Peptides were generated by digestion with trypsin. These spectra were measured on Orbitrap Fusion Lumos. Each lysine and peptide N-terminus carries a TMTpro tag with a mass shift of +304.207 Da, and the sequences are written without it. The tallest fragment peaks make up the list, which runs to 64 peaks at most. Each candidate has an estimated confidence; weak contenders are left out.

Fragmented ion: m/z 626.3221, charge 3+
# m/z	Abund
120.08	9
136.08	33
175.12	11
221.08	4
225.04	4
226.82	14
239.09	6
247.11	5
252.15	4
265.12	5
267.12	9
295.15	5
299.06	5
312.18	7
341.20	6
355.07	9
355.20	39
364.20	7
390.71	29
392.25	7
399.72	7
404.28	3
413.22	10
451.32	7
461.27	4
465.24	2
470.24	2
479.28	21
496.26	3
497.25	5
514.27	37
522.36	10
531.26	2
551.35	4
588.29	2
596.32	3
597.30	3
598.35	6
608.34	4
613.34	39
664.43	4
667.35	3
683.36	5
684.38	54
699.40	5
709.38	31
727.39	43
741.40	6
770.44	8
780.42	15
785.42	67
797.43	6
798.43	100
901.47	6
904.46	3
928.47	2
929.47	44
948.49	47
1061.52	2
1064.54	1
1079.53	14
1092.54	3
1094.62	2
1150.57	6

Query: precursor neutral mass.
M = (m/z − 1.00728) × 3 = 1875.944 Da.

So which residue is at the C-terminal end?
R = arginine.

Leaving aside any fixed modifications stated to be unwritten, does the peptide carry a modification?
The answer is no.

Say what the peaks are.
175.12 (y1), 312.18 (y2), 413.22 (y3), 514.27 (y4), 613.34 (y5), 684.38 (y6), 785.42 (y7), 948.49 (y8), 1079.53 (y9), 1150.57 (y10), 392.25 (b1), 479.28 (b2), 727.39 (b4), 798.43 (b5), 929.47 (b6), 1092.54 (b7), 295.15 (y2-NH3), 496.26 (y4-H2O), 497.25 (y4-NH3), 596.32 (y5-NH3), 667.35 (y6-NH3), 1061.52 (y9-H2O), 531.26 (y9-H2O++), 461.27 (b2-H2O), 608.34 (b3-H2O), 709.38 (b4-H2O), 780.42 (b5-H2O), 598.35 (a3), 699.40 (a4), 770.44 (a5), 901.47 (a6), 1064.54 (a7), 247.11 (internal-YT-H2O), 265.12 (internal-YT), 120.08 (F immonium), 136.08 (Y immonium)

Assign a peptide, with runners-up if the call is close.
SSFTAMYTAVTTHR (very strong)

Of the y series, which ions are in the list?
y1, y2, y3, y4, y5, y6, y7, y8, y9 and y10.

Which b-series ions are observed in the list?
b1, b2, b4, b5, b6 and b7.